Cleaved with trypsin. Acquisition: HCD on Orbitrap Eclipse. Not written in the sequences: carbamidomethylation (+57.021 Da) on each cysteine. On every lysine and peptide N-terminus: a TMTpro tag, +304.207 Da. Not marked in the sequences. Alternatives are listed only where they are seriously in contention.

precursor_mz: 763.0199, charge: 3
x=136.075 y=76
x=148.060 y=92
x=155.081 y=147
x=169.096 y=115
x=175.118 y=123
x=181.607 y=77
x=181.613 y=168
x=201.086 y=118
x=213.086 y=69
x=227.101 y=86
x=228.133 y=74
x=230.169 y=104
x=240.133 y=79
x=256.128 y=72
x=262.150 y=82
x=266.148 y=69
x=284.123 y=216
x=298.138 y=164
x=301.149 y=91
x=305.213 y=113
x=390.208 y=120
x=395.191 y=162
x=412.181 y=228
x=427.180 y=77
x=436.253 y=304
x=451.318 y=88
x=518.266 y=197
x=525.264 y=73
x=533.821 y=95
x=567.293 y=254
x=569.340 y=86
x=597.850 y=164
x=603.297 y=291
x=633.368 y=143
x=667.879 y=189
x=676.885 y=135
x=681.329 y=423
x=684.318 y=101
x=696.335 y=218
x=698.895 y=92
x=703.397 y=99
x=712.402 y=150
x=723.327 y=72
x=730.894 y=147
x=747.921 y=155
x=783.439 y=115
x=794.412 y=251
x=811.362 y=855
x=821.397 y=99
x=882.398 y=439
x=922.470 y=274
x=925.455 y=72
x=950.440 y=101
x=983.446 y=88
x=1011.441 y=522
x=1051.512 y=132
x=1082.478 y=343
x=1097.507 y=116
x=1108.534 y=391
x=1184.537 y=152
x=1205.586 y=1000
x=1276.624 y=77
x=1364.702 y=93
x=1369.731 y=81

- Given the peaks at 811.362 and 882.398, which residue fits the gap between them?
  Measured gap 71.036 versus residue mass 71.037: a match to alanine (A).

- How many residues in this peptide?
  A total of 17 residues.

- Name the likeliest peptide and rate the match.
  1. MMEDAEAPGEQLYQQSR, probability 0.90

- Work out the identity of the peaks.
  1205.586 [y10], 811.362 [b4], 1011.441 [b6], 882.398 [b5], 681.329 [y5], 1108.534 [y9], 1082.478 [b7], 436.253 [b1], 603.297 [y10 2+], 922.470 [y7], 567.293 [b2], 794.412 [y6], 412.181 [PGEQ internal], 696.335 [b3], 284.123 [PGE internal], 518.266 [y4], 298.138 [EAP internal], 155.081 [PG internal], 1051.512 [y8], 175.118 [y1], 390.208 [y3], 201.086 [AE internal], 169.096 [AP internal], 305.213 [whole tag], 983.446 [a6], 262.150 [y2], 1276.624 [y11], 136.075 [Imm-Y], 525.264 [PGEQL internal]

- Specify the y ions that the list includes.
  y1, y2, y3, y4, y5, y6, y7, y8, y9, y10 and y11.

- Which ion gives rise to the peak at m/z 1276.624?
  At m/z 1276.624 the ion is y11, which denotes the last 11 residues (APGEQLYQQSR), charge 1+.

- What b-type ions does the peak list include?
  b1, b2, b3, b4, b5, b6 and b7.